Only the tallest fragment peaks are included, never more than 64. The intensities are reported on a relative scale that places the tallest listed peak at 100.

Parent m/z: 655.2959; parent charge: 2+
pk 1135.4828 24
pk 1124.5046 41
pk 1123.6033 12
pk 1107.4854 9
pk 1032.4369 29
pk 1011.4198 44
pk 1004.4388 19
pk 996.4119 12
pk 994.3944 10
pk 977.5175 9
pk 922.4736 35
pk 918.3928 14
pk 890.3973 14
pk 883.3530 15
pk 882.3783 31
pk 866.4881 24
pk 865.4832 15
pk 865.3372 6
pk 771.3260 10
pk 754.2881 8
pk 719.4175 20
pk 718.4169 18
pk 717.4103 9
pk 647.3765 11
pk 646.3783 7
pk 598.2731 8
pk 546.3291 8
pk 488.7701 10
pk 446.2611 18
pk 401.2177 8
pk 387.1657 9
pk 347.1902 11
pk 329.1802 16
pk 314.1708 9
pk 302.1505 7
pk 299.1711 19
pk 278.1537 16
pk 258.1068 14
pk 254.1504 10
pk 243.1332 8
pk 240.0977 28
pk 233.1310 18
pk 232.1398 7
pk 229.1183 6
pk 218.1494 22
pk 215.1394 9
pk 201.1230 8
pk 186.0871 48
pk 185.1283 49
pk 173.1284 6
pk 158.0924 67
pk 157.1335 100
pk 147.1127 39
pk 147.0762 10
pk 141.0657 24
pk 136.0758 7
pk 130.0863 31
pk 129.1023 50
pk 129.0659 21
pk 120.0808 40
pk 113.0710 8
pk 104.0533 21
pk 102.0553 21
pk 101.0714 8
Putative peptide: NALESYAFNMK with a sodium ion in place of a proton (+21.982 Da) (unlocalised)
Reliability: 0.90
Observed mass: 1308.577 Da
Peaks accounted for:
a2	158.0924
y1-H2O	129.1023
b2	186.0871
y8	1011.4198
y9	1124.5046
imm(F)	120.0808
y1	147.1127
y1-NH3	130.0863
b9	1032.4369
imm(M)	104.0533
b3	299.1711
a9	1004.4388
y2	278.1537
a8	890.3973
b8	918.3928
b7	771.3260
y8-NH3	994.3944
y9-NH3	1107.4854
y10(2+)	598.2731
imm(Y)	136.0758

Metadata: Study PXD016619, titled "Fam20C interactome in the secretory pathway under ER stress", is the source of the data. The sample analysed here came from Homo sapiens. Experimental condition: strain: HepG2; material: cells; genotype: FLAG-tagged Fam20C overexpression; extract: anti-FLAG immunoprecipitation, in-gel digest. Enzyme: trypsin. The instrument was Q Exactive, and the fragmentation method was HCD.